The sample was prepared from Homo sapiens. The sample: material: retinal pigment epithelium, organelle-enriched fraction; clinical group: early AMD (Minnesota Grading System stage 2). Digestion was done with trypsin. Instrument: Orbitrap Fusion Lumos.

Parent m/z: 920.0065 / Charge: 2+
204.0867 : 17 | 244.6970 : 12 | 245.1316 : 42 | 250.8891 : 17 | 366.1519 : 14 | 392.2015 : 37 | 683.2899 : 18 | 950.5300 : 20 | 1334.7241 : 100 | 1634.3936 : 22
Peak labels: 245.13 b_2, 392.20 b_3, 950.53 y_8, 1334.72 y_12
Assignment: MIFIPSSIAFLTTLER
P(correct): 90%
Modifications: none; Mass error: -1.5 ppm; Share of listed intensity explained: 67%; Bond coverage: 4 of 15; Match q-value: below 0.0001; Source protein: Estradiol 17-beta-dehydrogenase 11 (HSD17B11, Q8NBQ5); Residues: 256-271; Observed mass: 1837.998 Da